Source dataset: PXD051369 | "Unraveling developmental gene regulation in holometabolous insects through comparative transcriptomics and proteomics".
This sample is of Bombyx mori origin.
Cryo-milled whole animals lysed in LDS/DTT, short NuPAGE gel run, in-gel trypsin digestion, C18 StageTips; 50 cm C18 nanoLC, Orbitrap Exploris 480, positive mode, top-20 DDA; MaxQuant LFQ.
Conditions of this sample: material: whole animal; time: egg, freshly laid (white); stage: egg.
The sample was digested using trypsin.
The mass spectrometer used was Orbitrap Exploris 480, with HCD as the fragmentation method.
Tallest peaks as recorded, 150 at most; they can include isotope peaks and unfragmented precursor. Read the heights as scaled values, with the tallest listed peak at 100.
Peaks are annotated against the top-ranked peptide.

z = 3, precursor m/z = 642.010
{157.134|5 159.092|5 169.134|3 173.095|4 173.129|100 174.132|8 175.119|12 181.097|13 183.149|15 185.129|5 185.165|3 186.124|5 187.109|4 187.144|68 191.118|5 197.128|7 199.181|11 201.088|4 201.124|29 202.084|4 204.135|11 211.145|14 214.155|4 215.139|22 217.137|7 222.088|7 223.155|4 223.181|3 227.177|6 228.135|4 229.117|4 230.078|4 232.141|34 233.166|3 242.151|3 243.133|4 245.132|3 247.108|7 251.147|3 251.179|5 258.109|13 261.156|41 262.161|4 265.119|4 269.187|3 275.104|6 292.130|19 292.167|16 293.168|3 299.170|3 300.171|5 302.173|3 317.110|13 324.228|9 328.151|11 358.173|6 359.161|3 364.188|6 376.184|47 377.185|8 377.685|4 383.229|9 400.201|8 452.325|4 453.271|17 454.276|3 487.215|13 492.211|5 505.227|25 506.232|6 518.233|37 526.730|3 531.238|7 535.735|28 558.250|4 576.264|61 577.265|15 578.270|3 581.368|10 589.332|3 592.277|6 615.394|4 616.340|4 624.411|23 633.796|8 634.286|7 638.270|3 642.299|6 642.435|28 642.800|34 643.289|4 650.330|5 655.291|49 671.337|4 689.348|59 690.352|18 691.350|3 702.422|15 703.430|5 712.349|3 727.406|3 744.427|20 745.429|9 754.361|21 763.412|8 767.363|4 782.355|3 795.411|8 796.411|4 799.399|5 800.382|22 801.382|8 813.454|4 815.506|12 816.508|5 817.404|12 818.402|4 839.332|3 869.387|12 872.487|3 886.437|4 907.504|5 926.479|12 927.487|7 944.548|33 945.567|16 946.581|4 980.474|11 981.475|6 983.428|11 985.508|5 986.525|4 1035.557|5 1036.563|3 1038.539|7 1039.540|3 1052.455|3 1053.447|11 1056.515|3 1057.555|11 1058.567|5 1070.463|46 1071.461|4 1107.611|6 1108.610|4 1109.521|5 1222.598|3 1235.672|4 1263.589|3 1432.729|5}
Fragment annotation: 204.135: y2; 261.156: y3; 376.184: y4; 505.227: y5; 576.264: y6; 689.348: y7; 817.404: y8; 980.474: y9; 1109.521: y10; 1222.598: y11; 1432.729: y13; 201.124: b2; 364.188: b3; 589.332: b5; 702.422: b6; 815.506: b7; 944.548: b8; 1107.611: b9; 1235.672: b10; 186.124: y2-H2O; 187.109: y2-NH3; 358.173: y4-H2O; 359.161: y4-NH3; 487.215: y5-H2O; 558.250: y6-H2O; 671.337: y7-H2O; 799.399: y8-H2O; 800.382: y8-NH3; 400.201: y8-H2O²⁺; 173.129: a2; 157.134: LA-CO internal; 183.149: PI-CO internal; 185.129: LA internal; 199.181: IL-CO internal; 201.088: AE internal; 211.145: PI internal; 214.155: QL-CO internal; 215.139: LE-CO internal; 227.177: IL internal; 230.078: DGG internal; 242.151: QL internal; 243.133: LE internal; 292.130: YQ internal; 292.167: YK internal; 324.228: PIL internal; 452.325: KPIL internal; 453.271: PILE internal; 616.340: PILEY internal; 174.132: a2+i; 262.161: y3+i; 293.168: YK internal+i; 377.185: y4+i; 454.276: PILE internal+i; 506.232: y5+i; 577.265: y6+i; 578.270: y6+2i; 690.352: y7+i; 691.350: y7+2i; 703.430: b6+i; 801.382: y8-NH3+i; 816.508: b7+i; 818.402: y8+i; 981.475: y9+i; 1108.610: b9+i
Ranking: {"SIYKPILEYQLAEDGGK": "99%"}
Elemental formula: C88H138N20O28
Explained intensity: 50%
Cleavages seen: 14 of 16
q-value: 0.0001
Order not shown by the fragments: S1-I2, G16-K17